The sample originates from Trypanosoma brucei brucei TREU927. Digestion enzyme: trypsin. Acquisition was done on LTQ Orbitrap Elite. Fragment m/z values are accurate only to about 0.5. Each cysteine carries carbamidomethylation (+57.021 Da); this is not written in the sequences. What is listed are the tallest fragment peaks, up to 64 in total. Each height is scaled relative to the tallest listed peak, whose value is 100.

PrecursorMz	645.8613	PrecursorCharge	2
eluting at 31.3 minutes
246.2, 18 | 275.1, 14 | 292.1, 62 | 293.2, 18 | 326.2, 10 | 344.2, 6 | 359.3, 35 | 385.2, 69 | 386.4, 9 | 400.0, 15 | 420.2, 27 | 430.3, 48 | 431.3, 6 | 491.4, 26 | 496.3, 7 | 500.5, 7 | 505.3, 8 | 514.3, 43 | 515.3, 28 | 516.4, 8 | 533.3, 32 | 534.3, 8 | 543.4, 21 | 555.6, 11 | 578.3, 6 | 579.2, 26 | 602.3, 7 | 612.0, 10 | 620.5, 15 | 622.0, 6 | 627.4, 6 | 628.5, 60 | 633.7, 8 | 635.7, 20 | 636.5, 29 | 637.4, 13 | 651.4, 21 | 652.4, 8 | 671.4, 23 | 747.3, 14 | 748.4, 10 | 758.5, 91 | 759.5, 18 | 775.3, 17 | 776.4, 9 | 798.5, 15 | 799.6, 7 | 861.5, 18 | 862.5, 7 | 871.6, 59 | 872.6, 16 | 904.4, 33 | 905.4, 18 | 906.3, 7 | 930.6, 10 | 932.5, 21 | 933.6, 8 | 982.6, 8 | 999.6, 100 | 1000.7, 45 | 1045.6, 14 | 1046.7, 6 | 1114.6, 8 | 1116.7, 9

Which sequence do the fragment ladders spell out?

Converting the precursor at m/z 645.8613 (2+) to neutral mass gives 1289.708 Da.

With water plus a proton (19.018) as the starting point, the y ladder from the C-terminus reads:
y2 246.2: +227.2 = a gap, perhaps A + R, or K/Q + V, or L/I + N
y3 359.3: +113.1 = L/I
y4 430.3: +71.0 = A
y5 543.4: +113.1 = L/I
y6 671.4: +128.0 = K/Q
y7 758.5: +87.1 = S
y8 871.6: +113.1 = L/I
y9 999.6: +128.0 = K/Q
The last y ion falls 291.1 short of MH+, which corresponds to a gap, perhaps C(+57.02) + M, or K/Q + Y

b series read N-terminus first; origin at a proton (1.007):
b2 292.1: +291.1 = a gap, perhaps C(+57.02) + M, or K/Q + Y
b3 420.2: +128.1 = K/Q
b4 533.3: +113.1 = L/I
b5 620.5: +87.2 = S
b7 861.5: +241.0 = a gap, perhaps K/Q + L/I
b8 932.5: +71.0 = A
b9 1045.6: +113.1 = L/I
b10 1116.7: +71.1 = A
Going from the last b ion to the whole peptide (MH+ minus water): 156.0 = R

The steps fix <291.1>(K/Q)LS(K/Q)LALAR, where a mass stands for residues that they leave open. L = Leu or Ile.

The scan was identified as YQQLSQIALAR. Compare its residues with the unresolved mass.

YQ accounts for the 291.1 gap (calc. 291.122).
Total: 1289.709 Da calculated, 1289.708 Da from the precursor.

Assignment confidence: 99%
Marked peaks: y2 (246.2) | y3 (359.3) | y4 (430.3) | y5 (543.4) | y6 (671.4) | y7 (758.5) | y8 (871.6) | y9 (999.6) | y9^2 (500.5) | b2 (292.1) | b3 (420.2) | b4 (533.3) | b5 (620.5) | b7 (861.5) | b8 (932.5) | b9 (1045.6) | b10 (1116.7) | y9-NH3 (982.6) | b2-NH3 (275.1) | b5-H2O (602.3) | a4 (505.3) | y4+i (431.3) | b4+i (534.3) | y7+i (759.5) | b7+i (862.5) | y8+i (872.6) | b8+i (933.6) | y9+i (1000.7) | b9+i (1046.7)